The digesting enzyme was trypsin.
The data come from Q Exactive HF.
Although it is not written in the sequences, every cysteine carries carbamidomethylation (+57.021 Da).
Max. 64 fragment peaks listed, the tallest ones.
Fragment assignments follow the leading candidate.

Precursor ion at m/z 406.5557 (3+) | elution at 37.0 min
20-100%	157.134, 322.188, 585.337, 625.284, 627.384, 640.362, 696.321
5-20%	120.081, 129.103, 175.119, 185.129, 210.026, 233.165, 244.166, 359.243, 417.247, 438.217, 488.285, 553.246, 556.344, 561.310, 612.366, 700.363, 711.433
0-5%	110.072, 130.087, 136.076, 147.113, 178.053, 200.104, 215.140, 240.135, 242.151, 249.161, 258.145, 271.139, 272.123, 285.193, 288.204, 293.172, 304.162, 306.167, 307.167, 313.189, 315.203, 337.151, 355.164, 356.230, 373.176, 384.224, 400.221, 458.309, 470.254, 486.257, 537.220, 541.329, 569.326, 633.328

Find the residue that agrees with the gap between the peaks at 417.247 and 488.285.
The match is alanine (A): gap 71.038, residue mass 71.037.

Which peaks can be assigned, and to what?
y1 +R = 175.119; y2 +E = 304.162; y3 +L = 417.247; y4 +A = 488.285; y5 +P = 585.337; y5²⁺ = 293.172; y6 +D = 700.363; b5 = 633.328; y3-NH3 = 400.221; y8-H2O²⁺ = 470.254; a2 = 233.165; internal EKD-H2O = 355.164; internal EKD = 373.176; internal IEKD = 486.257; immonium F = 120.081

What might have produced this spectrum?
FIEKDPALER
Probability correct: 99%
Close rivals: none

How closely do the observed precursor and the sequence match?
The error is +0.1 ppm, given a calculated m/z of 406.5557.